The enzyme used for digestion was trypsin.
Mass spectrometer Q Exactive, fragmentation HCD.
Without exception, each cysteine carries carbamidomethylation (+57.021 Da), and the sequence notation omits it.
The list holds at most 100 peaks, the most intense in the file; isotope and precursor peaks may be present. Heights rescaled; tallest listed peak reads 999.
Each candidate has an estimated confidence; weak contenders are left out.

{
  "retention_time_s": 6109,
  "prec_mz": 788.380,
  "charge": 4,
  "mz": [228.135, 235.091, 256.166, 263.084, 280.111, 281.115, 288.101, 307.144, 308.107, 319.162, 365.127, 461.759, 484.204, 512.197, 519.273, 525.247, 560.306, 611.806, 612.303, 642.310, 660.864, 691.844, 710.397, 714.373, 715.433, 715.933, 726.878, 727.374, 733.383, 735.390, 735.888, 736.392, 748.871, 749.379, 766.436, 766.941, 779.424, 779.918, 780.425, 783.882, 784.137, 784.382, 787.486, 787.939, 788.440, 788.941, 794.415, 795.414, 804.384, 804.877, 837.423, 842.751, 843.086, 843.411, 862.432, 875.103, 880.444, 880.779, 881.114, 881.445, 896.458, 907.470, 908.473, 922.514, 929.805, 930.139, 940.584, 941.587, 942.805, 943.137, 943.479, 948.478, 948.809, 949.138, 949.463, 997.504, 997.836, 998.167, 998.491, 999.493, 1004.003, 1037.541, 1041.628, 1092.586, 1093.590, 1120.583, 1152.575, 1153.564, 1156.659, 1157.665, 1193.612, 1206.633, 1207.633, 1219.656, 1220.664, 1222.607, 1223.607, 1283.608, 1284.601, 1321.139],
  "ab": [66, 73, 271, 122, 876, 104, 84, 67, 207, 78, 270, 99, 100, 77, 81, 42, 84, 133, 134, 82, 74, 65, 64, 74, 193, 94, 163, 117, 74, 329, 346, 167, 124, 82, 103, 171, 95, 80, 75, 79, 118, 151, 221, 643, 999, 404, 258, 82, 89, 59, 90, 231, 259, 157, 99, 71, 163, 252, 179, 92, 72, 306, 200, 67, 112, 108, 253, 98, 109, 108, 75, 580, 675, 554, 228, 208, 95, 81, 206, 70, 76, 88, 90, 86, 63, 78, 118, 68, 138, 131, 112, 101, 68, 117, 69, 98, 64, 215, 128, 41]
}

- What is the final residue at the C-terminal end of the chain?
  K, lysine.

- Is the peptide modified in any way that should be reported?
  Negative.

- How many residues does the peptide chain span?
  Residues: 27.

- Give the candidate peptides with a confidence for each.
  CFGFITFRDPSVVQNVMDDKPHQLDGK [good]

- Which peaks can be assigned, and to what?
  y3 +DGK 319.162; y5 +QL 560.306; y7 +PH 794.415; y8 +K 922.514; y8 2+ 461.759; y9 +D 1037.541; y9 2+ 519.273; y10 +D 1152.575; y11 +M 1283.608; y11 2+ 642.310; y12 2+ +V 691.844; y13 2+ +N 748.871; y15 2+ +VQ 862.432; y18 2+ +PSV 1004.003; y22 3+ 842.751; y23 3+ +I 880.444; y25 3+ +GF 948.478; y26 3+ +F 997.504; b2 +CF 308.107; b3 +G 365.127; b4 +F 512.197; y14-NH3 2+ 804.384; a2 280.111; a4 484.204; precursor-H2O 4+ 783.882; precursor-NH3 4+ 784.137; int VQ 228.135; a2 M+1 281.115; y13 2+ M+1 749.379; precursor-NH3 4+ M+1 784.382; y7 M+1 795.414; y22 3+ M+1 843.086; y23 3+ M+1 880.779; y23 3+ M+2 881.114; y23 3+ M+3 881.445; y25 3+ M+1 948.809; y25 3+ M+2 949.138; y26 3+ M+1 997.836; y26 3+ M+2 998.167; y11 M+1 1284.601

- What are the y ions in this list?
  y3, y5, y7, y8, y9, y10, y11, y12, y13, y15, y18, y22, y23, y25 and y26.